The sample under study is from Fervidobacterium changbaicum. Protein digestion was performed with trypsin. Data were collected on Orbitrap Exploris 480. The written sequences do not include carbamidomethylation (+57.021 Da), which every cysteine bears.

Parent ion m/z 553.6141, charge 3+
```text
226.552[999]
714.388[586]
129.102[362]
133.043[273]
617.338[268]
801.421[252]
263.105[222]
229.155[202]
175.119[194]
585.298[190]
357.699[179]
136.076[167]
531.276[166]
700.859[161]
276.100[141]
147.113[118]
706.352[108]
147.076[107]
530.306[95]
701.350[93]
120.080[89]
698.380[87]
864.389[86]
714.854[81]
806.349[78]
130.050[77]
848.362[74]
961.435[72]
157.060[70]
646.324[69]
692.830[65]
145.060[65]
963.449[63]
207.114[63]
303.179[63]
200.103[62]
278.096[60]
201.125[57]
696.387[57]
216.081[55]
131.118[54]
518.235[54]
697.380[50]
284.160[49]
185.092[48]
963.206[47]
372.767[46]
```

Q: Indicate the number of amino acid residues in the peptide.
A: The peptide has 15 residues.

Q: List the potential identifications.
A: AKQAADLCSPSLNQR (0.99)

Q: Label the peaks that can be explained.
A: y_6 714.388 | imm. C(cam) 133.043 | y_5 617.338 | y_7 801.421 | y_1 175.119 | b_6 585.298 | y_6²⁺ 357.699 | y_4 530.306 | b_7 698.380 | y_2 303.179 | y_6-H2O 696.387

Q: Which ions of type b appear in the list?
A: b6 and b7.

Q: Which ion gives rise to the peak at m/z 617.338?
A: m/z 617.338 = y_5; the last 5 residues (SLNQR), charge 1+.